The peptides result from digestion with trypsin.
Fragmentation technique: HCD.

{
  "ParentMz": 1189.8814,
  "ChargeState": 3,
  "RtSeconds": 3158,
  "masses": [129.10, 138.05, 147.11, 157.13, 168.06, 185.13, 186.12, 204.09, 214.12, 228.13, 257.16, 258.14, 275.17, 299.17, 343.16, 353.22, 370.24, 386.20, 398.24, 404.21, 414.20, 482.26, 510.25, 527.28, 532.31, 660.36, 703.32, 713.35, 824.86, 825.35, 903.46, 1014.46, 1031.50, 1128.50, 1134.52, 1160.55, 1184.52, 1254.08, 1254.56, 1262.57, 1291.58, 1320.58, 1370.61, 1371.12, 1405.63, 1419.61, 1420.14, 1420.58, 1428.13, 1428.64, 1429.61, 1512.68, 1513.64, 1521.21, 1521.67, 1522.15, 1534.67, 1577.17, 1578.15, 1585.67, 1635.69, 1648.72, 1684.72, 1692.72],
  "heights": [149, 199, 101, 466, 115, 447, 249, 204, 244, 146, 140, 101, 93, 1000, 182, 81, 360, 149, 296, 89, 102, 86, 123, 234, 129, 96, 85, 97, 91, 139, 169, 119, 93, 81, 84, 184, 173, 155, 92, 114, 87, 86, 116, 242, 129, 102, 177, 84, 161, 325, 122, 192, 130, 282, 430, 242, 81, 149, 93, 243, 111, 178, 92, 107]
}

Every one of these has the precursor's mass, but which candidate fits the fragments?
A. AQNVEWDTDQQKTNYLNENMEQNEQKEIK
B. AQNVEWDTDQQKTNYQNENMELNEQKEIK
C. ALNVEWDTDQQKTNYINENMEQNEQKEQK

C

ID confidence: firm
Fragment matches: 147.11 = y1; 275.17 = y2; 404.21 = y3; 532.31 = y4; 660.36 = y5; 903.46 = y7; 1031.50 = y8; 1160.55 = y9; 1291.58 = y10; 1405.63 = y11; 703.32 = y11++; 1534.67 = y12; 1648.72 = y13; 824.86 = y13++; 1134.52 = y18++; 1262.57 = y20++; 1370.61 = y22++; 1428.13 = y23++; 1521.21 = y24++; 1585.67 = y25++; 1128.50 = y27+++; 185.13 = b2; 299.17 = b3; 398.24 = b4; 527.28 = b5; 713.35 = b6; 1428.64 = b12; 129.10 = y1-H2O; 257.16 = y2-H2O; 258.14 = y2-NH3; 386.20 = y3-H2O; 1014.46 = y8-NH3; 1254.08 = y20-NH3++; 1419.61 = y23-NH3++; 1577.17 = y25-NH3++; 510.25 = b5-NH3; 1512.68 = b13-NH3; 157.13 = a2; 370.24 = a4; 186.12 = int(NV-CO); 214.12 = int(NV); 228.13 = int(LN); 343.16 = int(NVE); 825.35 = y13++ iso1; 1371.12 = y22++ iso1